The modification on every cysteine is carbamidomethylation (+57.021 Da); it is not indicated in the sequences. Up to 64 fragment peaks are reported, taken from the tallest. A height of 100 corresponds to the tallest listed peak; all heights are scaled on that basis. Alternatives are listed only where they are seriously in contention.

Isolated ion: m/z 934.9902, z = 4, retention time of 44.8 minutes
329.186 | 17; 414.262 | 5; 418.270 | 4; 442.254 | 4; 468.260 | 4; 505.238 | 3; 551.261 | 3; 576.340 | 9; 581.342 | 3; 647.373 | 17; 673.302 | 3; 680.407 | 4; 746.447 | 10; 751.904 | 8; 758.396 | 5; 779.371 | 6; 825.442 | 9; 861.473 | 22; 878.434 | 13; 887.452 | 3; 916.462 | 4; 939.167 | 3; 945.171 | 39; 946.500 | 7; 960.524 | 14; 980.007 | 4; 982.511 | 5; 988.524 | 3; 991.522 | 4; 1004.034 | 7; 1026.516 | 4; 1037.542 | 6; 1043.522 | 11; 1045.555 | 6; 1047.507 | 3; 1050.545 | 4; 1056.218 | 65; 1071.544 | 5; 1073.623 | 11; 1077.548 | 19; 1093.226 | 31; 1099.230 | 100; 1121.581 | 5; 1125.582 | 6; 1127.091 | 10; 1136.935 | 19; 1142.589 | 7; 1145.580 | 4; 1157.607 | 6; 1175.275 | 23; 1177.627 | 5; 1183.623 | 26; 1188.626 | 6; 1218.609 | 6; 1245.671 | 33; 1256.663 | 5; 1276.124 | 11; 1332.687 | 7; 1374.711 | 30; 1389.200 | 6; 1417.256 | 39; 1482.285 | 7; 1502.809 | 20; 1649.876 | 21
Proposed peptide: LTNIEGFEPNQKLVFDEIFKEGDLVDVAGTTIGK, probability 99%
Mass error: +1.9 ppm
Matched intensity: 72%
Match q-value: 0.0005
Neutral mass: 3735.932 Da
Order not fixed by the main ion series: L1-N3, G6-E8, P9-K12, E17-I18, G29-T30, T31-K34
Annotated peaks: b3 = 329.19 | y4 = 418.27 | internal-PNQK = 468.26 | y6 = 576.34 | internal-PNQKL = 581.34 | y7 = 647.37 | internal-PNQKLV = 680.41 | y8 = 746.45 | y15++ = 751.90 | y16++ = 825.44 | y9 = 861.47 | y26+++ = 945.17 | y18++ = 946.50 | y10 = 960.52 | y19++ = 1004.03 | y29+++ = 1056.22 | y11 = 1073.62 | y20++ = 1077.55 | y30+++ = 1099.23 | y21++ = 1127.09 | y31+++ = 1136.94 | y22++ = 1183.62 | y12 = 1188.63 | y13 = 1245.67 | b23++ = 1332.69 | y14 = 1374.71 | b24++ = 1389.20 | y26++ = 1417.26 | y15 = 1502.81 | y16 = 1649.88

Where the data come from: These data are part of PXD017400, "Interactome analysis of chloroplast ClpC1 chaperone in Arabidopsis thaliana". Species sampled: Arabidopsis thaliana. The sample: material: rosette leaf, StrepTactin affinity eluate. The peptides come from proteins digested with trypsin. Data acquired on Q Exactive.